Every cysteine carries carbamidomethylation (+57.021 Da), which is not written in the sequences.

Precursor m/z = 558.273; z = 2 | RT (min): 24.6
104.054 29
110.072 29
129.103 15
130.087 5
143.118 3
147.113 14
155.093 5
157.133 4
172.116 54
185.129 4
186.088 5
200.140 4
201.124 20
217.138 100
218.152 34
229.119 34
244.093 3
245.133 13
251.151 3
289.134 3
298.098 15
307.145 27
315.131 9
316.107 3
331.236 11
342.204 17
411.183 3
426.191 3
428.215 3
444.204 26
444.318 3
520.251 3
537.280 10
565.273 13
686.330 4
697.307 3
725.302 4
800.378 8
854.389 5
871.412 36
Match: MIANELHCK
Certainty: near certain, 99%
PTMs: only the fixed ones; Theoretical neutral mass: 1114.5263 Da; Share of listed intensity explained: 62%; Bond coverage: 6 of 8; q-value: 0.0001; Protein match: ABC transporter substrate-binding protein PnrA-like domain-containing protein (HMPREF9195_01189, A0AA87NRV4); Protein positions: 56-64
Annotated peaks:
104.054 29 imm(M)
110.072 29 imm(H)
129.103 15 y1-18
130.087 5 y1-17
143.118 3 unknown
147.113 14 y1
155.093 5 unknown
157.133 4 internal IA-28
172.116 54 unknown
185.129 4 internal IA
186.088 5 internal AN
200.140 4 unknown
201.124 20 unknown
217.138 100 a2
218.152 34 unknown
229.119 34 unknown
244.093 3 internal NE
245.133 13 b2
251.151 3 internal LH
289.134 3 y2-18
298.098 15 internal HC
307.145 27 y2
315.131 9 internal ANE
316.107 3 unknown
331.236 11 unknown
342.204 17 unknown
411.183 3 internal LHC
426.191 3 y3-18
428.215 3 internal IANE
444.204 26 y3
444.318 3 unknown
520.251 3 unknown
537.280 10 unknown
565.273 13 unknown
686.330 4 y5
697.307 3 unknown
725.302 4 unknown
800.378 8 y6
854.389 5 y7-17
871.412 36 y7

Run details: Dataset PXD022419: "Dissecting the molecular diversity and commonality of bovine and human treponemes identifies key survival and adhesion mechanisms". Digested with trypsin. Source instrument: Q Exactive.